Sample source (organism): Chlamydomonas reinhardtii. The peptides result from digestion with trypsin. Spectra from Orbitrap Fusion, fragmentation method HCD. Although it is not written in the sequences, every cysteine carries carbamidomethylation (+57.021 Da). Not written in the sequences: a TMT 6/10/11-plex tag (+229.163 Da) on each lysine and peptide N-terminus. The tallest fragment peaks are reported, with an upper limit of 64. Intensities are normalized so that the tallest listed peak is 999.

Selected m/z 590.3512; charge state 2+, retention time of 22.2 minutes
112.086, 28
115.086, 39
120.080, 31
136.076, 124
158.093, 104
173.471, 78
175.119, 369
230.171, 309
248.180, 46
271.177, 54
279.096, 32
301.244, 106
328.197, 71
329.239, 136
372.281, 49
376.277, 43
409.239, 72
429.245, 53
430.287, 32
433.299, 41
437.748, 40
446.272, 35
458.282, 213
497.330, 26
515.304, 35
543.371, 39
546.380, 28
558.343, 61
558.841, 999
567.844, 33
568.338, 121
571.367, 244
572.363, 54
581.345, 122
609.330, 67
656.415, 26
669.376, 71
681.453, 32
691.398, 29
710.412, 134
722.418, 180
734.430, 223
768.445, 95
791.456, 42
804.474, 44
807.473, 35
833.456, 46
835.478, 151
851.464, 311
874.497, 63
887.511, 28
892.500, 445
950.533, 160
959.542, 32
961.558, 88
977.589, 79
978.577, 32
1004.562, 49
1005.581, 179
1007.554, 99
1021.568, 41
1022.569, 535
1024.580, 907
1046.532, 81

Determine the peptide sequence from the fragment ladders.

Precursor at m/z 590.3512 and 2+, hence neutral mass 1178.688 Da.

y ladder as read from the C-terminus, with water plus a proton (19.018) as the base:
y1 175.119: +156.101 = R
y 446.272: +271.153 = a gap, left open
y 722.418: +276.146 = a gap that fits L/I + Y (order open)
y 851.464: +129.046 = E
The whole peptide (MH+) lies 328.23 above the last y ion, matching V with the terminal +229.16

Here is the b series, read from the N-terminus and starting from a proton (1.007):
b1 329.239: +328.232 = V with the terminal +229.16
b2 458.282: +129.043 = E
b3 571.367: +113.085 = L/I
b4 734.430: +163.063 = Y
b5 835.478: +101.048 = T
b6 892.500: +57.022 = G
b7 1005.581: +113.081 = L/I
Going from the last b ion to the whole peptide (MH+ minus water): 156.10 = R

VELYTGLR matches; calculated mass 1178.686 Da. These steps cannot tell L from I.

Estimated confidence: 99%
Fragment assignments:
- b6, 892.50
- y1, 175.12
- y7, 851.46
- intact tag, 230.17
- b3, 571.37
- b4, 734.43
- b2, 458.28
- y6, 722.42
- b7, 1005.58
- b5, 835.48
- b1, 329.24
- imm. Y, 136.08
- p-H2O^2, 581.35
- a1, 301.24
- y1-NH3, 158.09
- a7, 977.59
- y3-NH3, 328.20
- b6-H2O, 874.50
- y2-NH3, 271.18
- y4-NH3, 429.25
- y7-H2O, 833.46
- a3, 543.37
- y4, 446.27
- a2, 430.29
- imm. R-NH3, 112.09